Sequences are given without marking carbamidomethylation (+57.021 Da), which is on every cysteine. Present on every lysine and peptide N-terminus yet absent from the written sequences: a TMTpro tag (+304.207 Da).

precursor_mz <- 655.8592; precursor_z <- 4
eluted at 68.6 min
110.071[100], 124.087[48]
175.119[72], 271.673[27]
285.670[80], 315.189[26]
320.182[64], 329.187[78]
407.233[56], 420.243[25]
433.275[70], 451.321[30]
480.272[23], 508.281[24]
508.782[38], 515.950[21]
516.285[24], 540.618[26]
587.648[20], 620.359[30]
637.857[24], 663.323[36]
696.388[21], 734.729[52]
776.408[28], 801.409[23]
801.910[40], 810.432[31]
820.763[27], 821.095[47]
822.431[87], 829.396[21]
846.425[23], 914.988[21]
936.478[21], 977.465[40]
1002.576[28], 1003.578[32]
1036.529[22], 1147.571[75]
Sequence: DLSLEVDRDRDLLIQQTMR (prob. 0.90)
Monoisotopic mass: 2619.3975 Da
Precursor mass error: +3.9 ppm
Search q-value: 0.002
Source protein: E3 ubiquitin-protein ligase UBR5 (UBR5, O95071)
Organism: Homo sapiens
Observed mass: 2619.408 Da
Residues whose order the peaks leave open: L2-S3, L4-D11, Q15-M18
Peak identities: 175.119: y(1), 663.323: y(5), 776.408: y(6), 1002.576: y(8), 420.243: b(1), 620.359: b(3), 801.409: b(11)-NH3^2, 801.910: b(11)-NH3^2+i, 1003.578: y(8)+i

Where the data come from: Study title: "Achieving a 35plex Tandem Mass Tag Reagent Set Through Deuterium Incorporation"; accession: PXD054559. Biological source: Homo sapiens. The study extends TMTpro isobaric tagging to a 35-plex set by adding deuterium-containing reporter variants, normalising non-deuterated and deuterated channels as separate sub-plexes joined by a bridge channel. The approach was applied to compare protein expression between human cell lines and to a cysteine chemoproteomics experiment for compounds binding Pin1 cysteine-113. The digest was prepared with trypsin. The data were collected using HCD fragmentation.